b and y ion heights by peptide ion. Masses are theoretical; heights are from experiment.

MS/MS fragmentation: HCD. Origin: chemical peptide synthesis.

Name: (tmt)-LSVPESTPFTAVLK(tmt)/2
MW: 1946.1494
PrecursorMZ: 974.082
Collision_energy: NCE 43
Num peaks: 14
343.25 45 b1
376.28 32 y1
430.29 100 b2
489.36 24 y2
529.35 35 b3
588.43 9 y3
659.47 7 y4
755.45 5 b5
760.51 5 y5
842.48 4 b6
907.58 1 y6
943.53 4 b7
1004.63 8 y7
1418.81 1 y11

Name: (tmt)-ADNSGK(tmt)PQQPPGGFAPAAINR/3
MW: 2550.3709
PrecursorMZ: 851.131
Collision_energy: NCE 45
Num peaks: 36
175.12 53 y1
289.16 14 y2
301.21 35 b1
321.19 2 y6++
416.23 100 b2
473.28 11 y4
487.26 2 y10++
516.30 61 b6++
530.28 30 b3
535.79 2 y11++
544.32 9 y5
564.82 7 b7++
584.32 5 y12++
617.31 25 b4
628.85 39 b8++
641.37 73 y6
674.33 42 b5
692.88 35 b9++
712.41 25 y7
741.41 3 b10++
818.45 3 b12++
846.96 5 b13++
859.48 15 y8
916.50 18 y9
920.49 6 b14++
973.52 41 y10
1011.56 8 y18++
1031.59 19 b6
1070.57 65 y11
1128.64 3 b7
1167.63 84 y12
1256.70 4 b8
1295.69 5 y13
1384.76 4 b9
1423.74 2 y14
1520.80 17 y15

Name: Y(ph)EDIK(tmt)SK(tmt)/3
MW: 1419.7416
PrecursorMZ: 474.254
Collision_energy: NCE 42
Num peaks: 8
373.08 24 b2
376.28 48 y1
410.79 100 y3++
463.31 97 y2
467.33 65 y4++
488.11 4 b3
524.84 61 y5++
589.36 11 y6++

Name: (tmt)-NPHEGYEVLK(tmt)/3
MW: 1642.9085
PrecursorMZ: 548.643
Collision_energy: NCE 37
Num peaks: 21
245.18 2 y2++
289.67 43 b3++
344.21 38 b1
354.19 60 b4++
376.28 67 y1
382.70 100 b5++
441.27 23 b2
464.23 26 b6++
489.36 92 y2
528.75 60 b7++
578.32 30 b3
588.43 49 y3
602.33 1 y8++
707.37 9 b4
717.47 32 y4
764.39 10 b5
880.53 10 y5
927.45 4 b6
937.56 20 y6
1056.49 5 b7
1066.60 6 y7

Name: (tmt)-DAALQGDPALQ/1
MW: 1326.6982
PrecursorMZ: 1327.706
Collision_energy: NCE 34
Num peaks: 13
147.08 4 y1
260.16 10 y2
345.20 35 b1
416.23 40 b2
428.25 14 y4
487.27 88 b3
600.36 58 b4
728.41 40 b5
785.44 13 b6
900.46 100 b7
997.52 4 b8
1068.55 12 b9
1181.64 5 b10

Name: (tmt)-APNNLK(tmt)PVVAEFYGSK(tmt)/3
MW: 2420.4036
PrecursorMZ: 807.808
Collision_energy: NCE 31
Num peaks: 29
301.21 57 b1
376.28 10 y1
463.31 8 y2
512.30 2 b3
520.33 30 y3
548.85 100 b6++
597.37 4 b7++
626.35 5 b4
646.91 34 b8++
663.37 3 y10++
683.39 22 y4
696.44 37 b9++
731.96 21 b10++
739.43 6 b5
796.48 46 b11++
830.46 18 y5
842.00 8 y11++
870.02 15 b12++
898.54 2 y12++
951.55 6 b13++
955.56 2 y13++
959.50 10 y6
980.06 2 b14++
1023.57 2 b15++
1030.54 14 y7
1061.11 26 y15++
1129.61 6 y8
1228.68 1 y9
1325.73 12 y10

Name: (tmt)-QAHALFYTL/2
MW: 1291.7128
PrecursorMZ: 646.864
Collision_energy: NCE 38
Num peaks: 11
132.10 1 y1
233.15 7 y2
319.18 100 b4++
358.23 4 b1
375.73 52 b5++
429.27 8 b2
449.26 12 b6++
566.32 12 b3
637.36 16 b4
750.45 10 b5
897.51 3 b6

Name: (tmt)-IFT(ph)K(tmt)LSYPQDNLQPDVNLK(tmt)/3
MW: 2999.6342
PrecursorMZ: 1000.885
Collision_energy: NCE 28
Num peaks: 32
343.25 9 b1
376.28 17 y1
457.78 13 y6++
489.36 6 y2
490.32 4 b2
514.80 4 b4++
521.81 2 y7++
571.34 13 b5++
603.40 12 y3
614.86 5 b6++
696.39 13 b7++
702.47 15 y4
805.44 15 y12++
808.95 6 b9++
866.46 20 b10++
886.97 3 y13++
914.55 100 y6
923.48 13 b11++
980.02 20 b12++
987.03 2 y15++
1042.61 12 y7
1044.05 43 b13++
1141.68 3 b5
1150.09 3 b15++
1155.69 5 y8
1165.66 8 y16++
1199.63 2 b16++
1269.74 10 y9
1329.70 1 y18++
1384.76 3 y10
1391.77 5 b7
1609.87 8 y12

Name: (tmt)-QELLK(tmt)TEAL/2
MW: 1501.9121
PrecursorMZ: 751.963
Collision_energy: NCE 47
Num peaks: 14
132.10 2 y1
203.14 2 y2
358.23 58 b1
487.27 100 b2
535.85 4 b5++
573.35 4 y8++
586.38 2 b6++
600.36 53 b3
650.90 1 b7++
713.44 22 b4
790.49 8 y5
903.57 3 y6
1016.66 2 y7
1145.70 2 y8